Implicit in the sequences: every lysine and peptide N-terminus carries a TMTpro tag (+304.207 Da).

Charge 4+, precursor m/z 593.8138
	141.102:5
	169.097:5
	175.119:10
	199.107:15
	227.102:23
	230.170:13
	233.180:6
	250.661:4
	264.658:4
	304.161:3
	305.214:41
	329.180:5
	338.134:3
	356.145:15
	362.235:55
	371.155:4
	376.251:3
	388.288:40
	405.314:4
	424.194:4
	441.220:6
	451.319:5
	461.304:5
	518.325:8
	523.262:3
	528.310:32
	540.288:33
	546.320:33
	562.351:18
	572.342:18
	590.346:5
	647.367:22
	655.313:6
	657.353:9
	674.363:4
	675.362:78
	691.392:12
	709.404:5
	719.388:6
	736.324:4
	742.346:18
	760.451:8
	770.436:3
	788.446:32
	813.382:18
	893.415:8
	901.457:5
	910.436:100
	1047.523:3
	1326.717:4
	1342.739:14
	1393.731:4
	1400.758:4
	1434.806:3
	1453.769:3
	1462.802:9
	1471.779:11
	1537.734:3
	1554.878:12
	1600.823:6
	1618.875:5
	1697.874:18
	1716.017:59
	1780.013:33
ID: GPSEPEEKPASDVHER [confident]
Mods: only the fixed ones | Elemental formula: C89[13C]14H164N24[15N]4O35 | Precursor mass error: -0.2 ppm | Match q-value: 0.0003 | Protein match: Obscurin (Obscn, A2AAJ9) | Neutral mass: 2371.226 Da | Residues the ladder does not order: P2-S3
What each peak is: {"141.102": "int PA-CO", "169.097": "int PA", "175.119": "y1", "199.107": "int EP-CO", "227.102": "int EP", "304.161": "y2", "305.214": "tag ion", "338.134": "int EPE-H2O", "356.145": "int EPE", "362.235": "b1", "371.155": "int PASD", "424.194": "y3-NH3", "441.220": "y3", "518.325": "a3", "523.262": "y4-NH3", "528.310": "b3-H2O", "540.288": "y4", "546.320": "b3", "562.351": "int EK", "647.367": "a4", "655.313": "y5", "657.353": "b4-H2O", "675.362": "b4", "691.392": "int EEK", "742.346": "y6", "788.446": "int PEEK", "813.382": "y7", "893.415": "y8-NH3", "901.457": "b6", "910.436": "y8", "1342.739": "y9", "1434.806": "a8", "1453.769": "y10-H2O", "1462.802": "b8", "1471.779": "y10", "1600.823": "y11", "1697.874": "y12"}

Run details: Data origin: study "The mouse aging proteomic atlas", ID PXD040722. In terms of species, the sample is from Mus musculus. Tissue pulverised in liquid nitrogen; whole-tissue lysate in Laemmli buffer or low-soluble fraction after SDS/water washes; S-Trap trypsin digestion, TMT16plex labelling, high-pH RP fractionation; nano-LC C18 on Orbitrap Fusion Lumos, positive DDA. Experimental condition: strain: C57BL/6J; genotype: wild type; mixed in run: ages 6, 15, 24 and 30 months. Enzymatic digestion was performed using trypsin. Acquisition was done on Orbitrap Fusion Lumos.